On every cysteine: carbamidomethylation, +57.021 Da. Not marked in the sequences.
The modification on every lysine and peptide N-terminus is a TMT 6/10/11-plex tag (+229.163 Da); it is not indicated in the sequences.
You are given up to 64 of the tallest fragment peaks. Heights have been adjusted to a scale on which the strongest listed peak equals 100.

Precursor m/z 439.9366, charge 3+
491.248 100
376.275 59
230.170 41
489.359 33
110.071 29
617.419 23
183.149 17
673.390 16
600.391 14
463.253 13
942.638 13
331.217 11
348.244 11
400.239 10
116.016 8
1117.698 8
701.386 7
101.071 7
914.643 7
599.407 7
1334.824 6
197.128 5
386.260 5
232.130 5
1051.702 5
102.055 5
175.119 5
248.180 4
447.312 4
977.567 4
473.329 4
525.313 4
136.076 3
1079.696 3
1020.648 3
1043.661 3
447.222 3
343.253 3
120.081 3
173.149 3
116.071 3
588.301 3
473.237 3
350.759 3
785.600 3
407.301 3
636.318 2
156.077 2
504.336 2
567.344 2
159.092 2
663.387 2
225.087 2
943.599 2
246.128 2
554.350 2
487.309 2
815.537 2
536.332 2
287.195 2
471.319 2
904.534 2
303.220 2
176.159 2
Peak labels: 376.275 y1, 489.359 y2, 617.419 y3, 331.217 b1, 491.248 b2, 588.301 b3, 701.386 b4, 599.407 y3-18, 600.391 y3-17, 473.237 b2-18, 303.220 a1, 463.253 a2, 673.390 a4, 101.071 imm. Q, 230.170 whole tag
Top candidate: TCPIQIK (99%)
Mods: only the fixed ones
Molecular formula: C53[13C]8H106N12[15N]2O15S
Monoisotopic mass: 1316.7892 Da
Precursor mass error: -0.9 ppm
Matched intensity: 59%
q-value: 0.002
Measured neutral mass: 1316.788 Da

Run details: The sample was sourced from Homo sapiens. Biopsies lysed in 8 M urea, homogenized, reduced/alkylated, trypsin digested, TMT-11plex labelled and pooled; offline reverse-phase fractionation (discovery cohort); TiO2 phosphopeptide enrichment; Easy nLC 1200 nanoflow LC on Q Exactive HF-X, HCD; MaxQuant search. Sample conditions: material: esophageal biopsy; multiplexed: Barrett's esophagus, paired adjacent normal and non-Barrett's control biopsies. Protease for the digest: trypsin. The data come from Q Exactive HF-X. These are deconvoluted peaks, so an ion of higher charge, the precursor included, can appear at its 1+ m/z.